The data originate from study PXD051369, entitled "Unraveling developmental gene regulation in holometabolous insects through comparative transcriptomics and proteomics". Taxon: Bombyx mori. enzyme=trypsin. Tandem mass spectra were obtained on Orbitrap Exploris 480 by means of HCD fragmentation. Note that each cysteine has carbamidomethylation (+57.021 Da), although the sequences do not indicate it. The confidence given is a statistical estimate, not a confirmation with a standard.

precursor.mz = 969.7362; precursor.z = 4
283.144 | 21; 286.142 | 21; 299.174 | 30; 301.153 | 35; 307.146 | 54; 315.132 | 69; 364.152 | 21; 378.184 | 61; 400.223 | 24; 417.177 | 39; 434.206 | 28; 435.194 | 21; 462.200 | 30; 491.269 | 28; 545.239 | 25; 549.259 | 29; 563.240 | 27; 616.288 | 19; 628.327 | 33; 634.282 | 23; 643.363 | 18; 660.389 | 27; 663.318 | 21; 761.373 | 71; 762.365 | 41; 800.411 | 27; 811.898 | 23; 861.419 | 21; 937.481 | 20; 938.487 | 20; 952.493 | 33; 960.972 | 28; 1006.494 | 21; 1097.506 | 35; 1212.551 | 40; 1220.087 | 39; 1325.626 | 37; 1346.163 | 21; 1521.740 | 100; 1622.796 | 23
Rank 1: GAADFTAQVIVLNHPGQISNGYTPVLDCHTAHIACK (confidence 0.90)
Elemental formula: C169H263N49O52S2
Calculated monoisotopic mass: 3874.8883 Da
Error: +7.1 ppm
Cleavages seen: 18 of 35
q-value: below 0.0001
Measured neutral mass: 3874.916 Da
Order taken from the database: G1-D4, Q8-V9, I10-H14, P15-G16, Q17-Y22, P24-V25, T30-A31, C35-K36
Fragment annotation:
- 307.146: y2
- 378.184: y3
- 491.269: y4
- 628.327: y5
- 800.411: y7
- 937.481: y8
- 1097.506: y9
- 549.259: y9 2+
- 1212.551: y10
- 1325.626: y11
- 663.318: y11 2+
- 1521.740: y13
- 761.373: y13 2+
- 1622.796: y14
- 811.898: y14 2+
- 762.365: y20 3+
- 1220.087: y22 2+
- 315.132: b4
- 462.200: b5
- 563.240: b6
- 634.282: b7
- 861.419: b9
- 545.239: b6-H2O
- 616.288: b7-H2O
- 434.206: a5
- 283.144: int(PGQ)
- 299.174: int(AQV)
- 301.153: int(TAQ)
- 364.152: int(DFT)
- 400.223: int(TAQV)
- 938.487: y8 isotope